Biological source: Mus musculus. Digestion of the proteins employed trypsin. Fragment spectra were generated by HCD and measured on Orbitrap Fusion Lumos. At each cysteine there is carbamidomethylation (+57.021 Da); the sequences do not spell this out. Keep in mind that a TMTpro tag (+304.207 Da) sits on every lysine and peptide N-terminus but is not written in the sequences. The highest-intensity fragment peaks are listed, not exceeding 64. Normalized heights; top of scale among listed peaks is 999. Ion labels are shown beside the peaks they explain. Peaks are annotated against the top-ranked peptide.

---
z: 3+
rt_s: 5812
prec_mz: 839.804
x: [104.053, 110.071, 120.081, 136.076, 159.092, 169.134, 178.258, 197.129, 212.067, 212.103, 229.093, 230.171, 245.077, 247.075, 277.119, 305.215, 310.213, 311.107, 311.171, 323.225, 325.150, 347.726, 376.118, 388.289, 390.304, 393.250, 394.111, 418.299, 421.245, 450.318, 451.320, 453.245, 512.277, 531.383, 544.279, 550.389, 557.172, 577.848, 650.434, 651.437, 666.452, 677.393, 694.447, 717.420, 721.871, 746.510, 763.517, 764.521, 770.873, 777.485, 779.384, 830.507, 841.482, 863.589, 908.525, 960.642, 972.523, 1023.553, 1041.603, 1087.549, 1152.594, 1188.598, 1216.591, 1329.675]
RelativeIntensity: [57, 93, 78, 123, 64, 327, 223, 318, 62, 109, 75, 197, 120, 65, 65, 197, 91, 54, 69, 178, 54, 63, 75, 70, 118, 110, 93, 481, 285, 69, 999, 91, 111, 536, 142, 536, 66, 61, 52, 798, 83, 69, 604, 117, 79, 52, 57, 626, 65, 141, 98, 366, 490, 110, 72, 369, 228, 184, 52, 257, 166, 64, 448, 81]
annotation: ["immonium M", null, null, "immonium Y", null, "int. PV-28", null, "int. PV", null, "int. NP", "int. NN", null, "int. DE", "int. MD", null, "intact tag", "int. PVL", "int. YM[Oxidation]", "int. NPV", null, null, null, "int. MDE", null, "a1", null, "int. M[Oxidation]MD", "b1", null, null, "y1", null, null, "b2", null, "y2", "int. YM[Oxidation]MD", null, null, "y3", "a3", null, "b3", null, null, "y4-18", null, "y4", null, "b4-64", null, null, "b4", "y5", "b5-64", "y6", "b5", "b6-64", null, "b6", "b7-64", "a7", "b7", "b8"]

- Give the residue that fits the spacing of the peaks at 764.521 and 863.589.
  Gap: 99.068 | Match: valine (V) | Residue mass: 99.068

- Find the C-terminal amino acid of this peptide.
  The residue is lysine (K).

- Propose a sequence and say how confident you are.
  ILYM[Oxidation]MDEINNPVLTVK [very strong]

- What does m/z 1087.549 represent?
  The ion observed at m/z 1087.549 is b6. It represents the first 6 residues (ILYMMD), charge 1+.